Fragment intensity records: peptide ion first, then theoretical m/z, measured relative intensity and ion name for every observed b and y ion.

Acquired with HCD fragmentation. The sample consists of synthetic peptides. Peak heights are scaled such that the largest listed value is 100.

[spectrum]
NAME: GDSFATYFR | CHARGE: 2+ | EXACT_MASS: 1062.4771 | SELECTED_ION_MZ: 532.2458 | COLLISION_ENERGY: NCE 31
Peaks
mass=173.06;height=8 b2
mass=175.12;height=6 y1
mass=260.09;height=12 b3
mass=322.19;height=5 y2
mass=485.25;height=12 y3
mass=586.30;height=41 y4
mass=657.34;height=100 y5
mass=804.40;height=14 y6
mass=891.44;height=8 y7

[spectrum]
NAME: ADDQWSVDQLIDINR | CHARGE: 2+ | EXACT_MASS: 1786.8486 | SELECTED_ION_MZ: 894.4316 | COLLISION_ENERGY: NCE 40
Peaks
mass=175.12;height=35 y1
mass=187.07;height=32 b2
mass=289.16;height=27 y2
mass=302.10;height=34 b3
mass=402.25;height=100 y3
mass=430.16;height=14 b4
mass=517.27;height=52 y4
mass=616.24;height=10 b5
mass=630.36;height=24 y5
mass=703.27;height=3 b6
mass=743.44;height=20 y6
mass=871.50;height=43 y7
mass=986.53;height=42 y8
mass=1085.59;height=24 y9
mass=1172.63;height=61 y10
mass=1358.71;height=18 y11

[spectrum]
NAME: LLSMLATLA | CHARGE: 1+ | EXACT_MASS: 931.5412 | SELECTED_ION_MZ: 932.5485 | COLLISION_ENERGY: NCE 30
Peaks
mass=203.14;height=18 y2
mass=227.18;height=44 b2
mass=314.21;height=76 b3
mass=445.25;height=100 b4
mass=558.33;height=47 b5
mass=629.37;height=23 b6
mass=730.42;height=26 b7

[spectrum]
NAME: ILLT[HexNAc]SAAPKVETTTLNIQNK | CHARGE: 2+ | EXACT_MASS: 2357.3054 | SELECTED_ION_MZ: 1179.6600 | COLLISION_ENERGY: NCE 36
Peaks
mass=227.18;height=94 b2
mass=261.16;height=51 y2
mass=340.26;height=14 b3
mass=389.21;height=42 y3
mass=502.30;height=15 y4
mass=616.34;height=41 y5
mass=729.43;height=13 y6
mass=743.42;height=30 y13(2+)
mass=830.47;height=13 y7
mass=931.52;height=13 y8
mass=1161.61;height=17 y10
mass=1260.68;height=12 y11
mass=1485.83;height=100 y13
mass=1556.86;height=13 y14

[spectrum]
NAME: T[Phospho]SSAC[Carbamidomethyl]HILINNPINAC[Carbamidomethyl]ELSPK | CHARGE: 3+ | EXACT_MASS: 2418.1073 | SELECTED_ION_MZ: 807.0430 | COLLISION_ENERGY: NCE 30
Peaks
mass=147.11;height=5 y1
mass=244.17;height=21 y2
mass=269.05;height=2 b2
mass=331.20;height=20 y3
mass=444.28;height=6 y4
mass=564.79;height=38 y10(2+)
mass=573.32;height=4 y5
mass=621.81;height=5 y11(2+)
mass=733.35;height=16 y6
mass=735.37;height=5 y13(2+)
mass=804.39;height=25 y7
mass=837.30;height=2 b7
mass=918.43;height=100 y8
mass=950.38;height=6 b8
mass=1031.52;height=18 y9
mass=1032.52;height=9 y18(2+)
mass=1063.46;height=7 b9
mass=1128.57;height=38 y10
mass=1242.61;height=5 y11
mass=1291.55;height=12 b11
mass=1356.66;height=3 y12

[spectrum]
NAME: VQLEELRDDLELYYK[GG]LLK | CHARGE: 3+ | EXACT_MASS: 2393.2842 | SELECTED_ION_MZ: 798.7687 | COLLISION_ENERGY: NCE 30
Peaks
mass=147.11;height=15 y1
mass=228.13;height=59 b2
mass=260.20;height=10 y2
mass=341.22;height=6 b3
mass=373.28;height=7 y3
mass=549.77;height=6 b9(2+)
mass=615.42;height=8 y4
mass=778.48;height=21 y5
mass=898.50;height=6 y13(2+)
mass=941.55;height=23 y6
mass=963.02;height=11 y14(2+)
mass=1027.54;height=44 y15(2+)
mass=1054.63;height=11 y7
mass=1084.09;height=100 y16(2+)
mass=1098.54;height=9 b9
mass=1148.12;height=10 y17(2+)
mass=1340.67;height=8 b11

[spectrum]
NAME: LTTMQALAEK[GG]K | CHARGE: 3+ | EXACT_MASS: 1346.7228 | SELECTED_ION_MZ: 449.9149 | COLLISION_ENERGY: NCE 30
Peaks
mass=147.11;height=9 y1
mass=215.14;height=16 b2
mass=295.17;height=4 y4(2+)
mass=316.19;height=4 b3
mass=351.71;height=4 y5(2+)
mass=389.25;height=37 y2
mass=447.23;height=5 b4
mass=516.78;height=4 y8(2+)
mass=518.29;height=28 y3
mass=567.30;height=1 y9(2+)
mass=575.29;height=10 b5
mass=589.33;height=100 y4
mass=646.32;height=16 b6
mass=702.41;height=31 y5
mass=759.41;height=2 b7
mass=773.45;height=27 y6
mass=901.51;height=13 y7
mass=1032.55;height=4 y8

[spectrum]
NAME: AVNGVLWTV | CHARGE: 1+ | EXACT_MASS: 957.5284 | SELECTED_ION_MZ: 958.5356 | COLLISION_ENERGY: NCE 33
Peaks
mass=171.11;height=11 b2
mass=219.13;height=9 y2
mass=285.16;height=12 b3
mass=342.18;height=100 b4
mass=405.21;height=5 y3
mass=441.25;height=32 b5
mass=554.33;height=13 b6
mass=740.41;height=10 b7
mass=841.46;height=5 b8

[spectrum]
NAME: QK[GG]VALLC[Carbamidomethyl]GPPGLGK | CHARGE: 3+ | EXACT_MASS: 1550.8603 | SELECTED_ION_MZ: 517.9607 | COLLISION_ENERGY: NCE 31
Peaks
mass=147.11;height=3 y1
mass=204.13;height=10 y2
mass=284.68;height=20 y6(2+)
mass=313.19;height=5 y7(2+)
mass=317.22;height=3 y3
mass=327.70;height=4 b5(2+)
mass=371.20;height=6 b2
mass=374.24;height=6 y4
mass=384.24;height=4 b6(2+)
mass=393.20;height=26 y8(2+)
mass=449.74;height=5 y9(2+)
mass=464.26;height=1 b7(2+)
mass=470.27;height=4 b3
mass=471.29;height=38 y5
mass=541.31;height=5 b4
mass=568.35;height=69 y6
mass=625.37;height=100 y7
mass=654.39;height=46 b5
mass=767.48;height=19 b6
mass=785.40;height=75 y8
mass=898.48;height=7 y9
mass=927.51;height=2 b7
mass=984.53;height=2 b8